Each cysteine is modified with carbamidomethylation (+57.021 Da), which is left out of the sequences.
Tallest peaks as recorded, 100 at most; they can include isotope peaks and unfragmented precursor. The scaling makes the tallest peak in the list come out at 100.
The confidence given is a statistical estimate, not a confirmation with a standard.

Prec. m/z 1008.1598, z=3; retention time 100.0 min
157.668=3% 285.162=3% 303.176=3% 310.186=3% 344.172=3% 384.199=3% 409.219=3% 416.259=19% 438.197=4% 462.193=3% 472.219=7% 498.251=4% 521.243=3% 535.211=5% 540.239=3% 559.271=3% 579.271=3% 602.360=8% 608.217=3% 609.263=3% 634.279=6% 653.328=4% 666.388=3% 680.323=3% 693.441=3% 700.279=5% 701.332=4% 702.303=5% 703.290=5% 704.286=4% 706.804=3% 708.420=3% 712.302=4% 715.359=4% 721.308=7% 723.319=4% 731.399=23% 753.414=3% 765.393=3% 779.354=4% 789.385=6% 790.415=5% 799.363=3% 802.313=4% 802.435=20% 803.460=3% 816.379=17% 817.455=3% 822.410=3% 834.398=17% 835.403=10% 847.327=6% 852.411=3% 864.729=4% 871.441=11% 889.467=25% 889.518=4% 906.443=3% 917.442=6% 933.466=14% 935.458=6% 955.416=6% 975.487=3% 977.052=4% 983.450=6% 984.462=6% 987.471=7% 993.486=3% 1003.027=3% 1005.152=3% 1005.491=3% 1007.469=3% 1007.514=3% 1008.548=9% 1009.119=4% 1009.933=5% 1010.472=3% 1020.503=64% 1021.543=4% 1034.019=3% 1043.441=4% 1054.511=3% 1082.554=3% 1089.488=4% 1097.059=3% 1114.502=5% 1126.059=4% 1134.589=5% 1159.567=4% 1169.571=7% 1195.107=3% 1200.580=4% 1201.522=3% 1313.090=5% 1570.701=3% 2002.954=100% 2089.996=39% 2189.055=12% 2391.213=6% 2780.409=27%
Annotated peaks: 303.176 is y(2), 416.259 is y(3), 602.360 is y(5), 731.399 is y(6), 802.435 is y(7), 889.467 is y(8), 2089.996 is y(18), 2189.055 is y(19), 1195.107 is y(21)^2, 634.279 is b(6), 721.308 is b(7), 834.398 is b(8), 933.466 is b(9), 1020.503 is b(10), 2002.954 is b(18), 993.486 is y(17)-NH3^2, 703.290 is b(7)-H2O, 816.379 is b(8)-H2O, 835.403 is b(8) iso1
Candidate: ANAVDYSIVSPPTLDCWLMSAESVLQR
Match confidence: 0.90
Other candidates: none found
PTMs: only the fixed ones; Theoretical neutral mass: 3021.4576 Da; Matched intensity: 53%; Backbone bonds with an ion: 12 of 26; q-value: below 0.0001; Neutral mass: 3021.458 Da; Order taken from the database: A1-Y6, P11-L18, S23-V24, Q26-R27

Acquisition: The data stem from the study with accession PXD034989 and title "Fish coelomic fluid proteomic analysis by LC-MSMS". The digestion used trypsin. Instrument: timsTOF Pro.